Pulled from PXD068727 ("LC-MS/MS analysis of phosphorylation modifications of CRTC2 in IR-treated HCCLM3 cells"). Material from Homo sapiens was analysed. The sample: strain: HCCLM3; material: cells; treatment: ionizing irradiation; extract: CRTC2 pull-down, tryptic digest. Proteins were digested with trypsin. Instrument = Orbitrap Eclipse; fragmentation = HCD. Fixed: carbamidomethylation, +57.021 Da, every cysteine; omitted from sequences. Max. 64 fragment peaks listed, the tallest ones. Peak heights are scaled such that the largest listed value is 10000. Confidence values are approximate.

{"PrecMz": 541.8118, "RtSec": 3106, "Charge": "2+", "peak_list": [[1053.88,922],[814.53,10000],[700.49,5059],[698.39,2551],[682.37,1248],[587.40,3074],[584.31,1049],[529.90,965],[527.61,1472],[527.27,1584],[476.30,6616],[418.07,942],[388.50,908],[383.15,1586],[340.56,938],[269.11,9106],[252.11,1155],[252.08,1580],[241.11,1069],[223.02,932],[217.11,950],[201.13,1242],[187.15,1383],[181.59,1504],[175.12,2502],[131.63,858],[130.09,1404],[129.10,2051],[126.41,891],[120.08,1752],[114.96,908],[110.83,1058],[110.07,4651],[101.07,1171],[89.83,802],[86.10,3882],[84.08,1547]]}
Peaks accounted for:
86.10 imm L/I
110.07 imm H
175.12 y1
241.11 a2
269.11 b2
383.15 b3
476.30 y8^2+
587.40 y5
700.49 y6
814.53 y7
Peptide candidates:
1. MHNLSILVR	0.98
PTMs: none | Matched intensity: 58% | Cleavages seen: 5 of 8 | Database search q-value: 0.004 | Protein's organism: Homo sapiens | Neutral mass: 1081.609 Da | Order not fixed by the main ion series: S5-V8